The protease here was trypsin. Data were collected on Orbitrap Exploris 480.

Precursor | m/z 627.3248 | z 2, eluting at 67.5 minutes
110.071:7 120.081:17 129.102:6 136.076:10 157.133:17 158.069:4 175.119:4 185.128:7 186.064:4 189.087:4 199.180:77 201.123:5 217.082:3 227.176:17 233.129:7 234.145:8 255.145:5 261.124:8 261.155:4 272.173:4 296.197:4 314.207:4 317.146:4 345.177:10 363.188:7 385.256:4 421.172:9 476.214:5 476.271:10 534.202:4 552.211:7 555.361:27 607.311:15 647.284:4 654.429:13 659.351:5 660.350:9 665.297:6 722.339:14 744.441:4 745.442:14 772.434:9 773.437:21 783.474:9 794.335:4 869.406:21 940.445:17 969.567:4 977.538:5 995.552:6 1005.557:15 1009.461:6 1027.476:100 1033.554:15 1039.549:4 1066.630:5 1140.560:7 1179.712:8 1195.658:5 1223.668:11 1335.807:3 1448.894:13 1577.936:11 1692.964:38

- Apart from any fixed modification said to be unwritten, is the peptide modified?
  No.

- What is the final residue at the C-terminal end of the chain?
  K = lysine.

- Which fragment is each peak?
  234.145 y2+ +SK
363.188 y3+ +E
476.271 y4+ +L
607.311 y5+ +M
722.339 y6+ +D
869.406 y7+ +F
940.445 y8+ +A
1027.476 y9+ +S
1140.560 y10+ +I
227.176 b2+ +LI
314.207 b3+ +S
129.102 y1-H2O+
345.177 y3-H2O+
1009.461 y9-H2O+
296.197 b3-H2O+
199.180 a2+
189.087 ES-CO internal
201.123 IS internal
217.082 ES internal
421.172 SAFD internal
120.081 immonium F

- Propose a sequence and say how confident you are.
    LISAFDMLESK, 99%
Probably mixed in: ALDEIRPISVEVGILPR/3 at m/z 626.37, with y1+ 175.119, b2+ 185.128, y2+ 272.173, y3+ 385.256, y5+ 555.361, y6+ 654.429, y7+ 783.474, y9+ 969.567, b9+ 995.552, y11+ 1179.712, b11+ 1223.668, y12+ 1335.807, y13+ 1448.894, y14+ 1577.936, y15+ 1692.964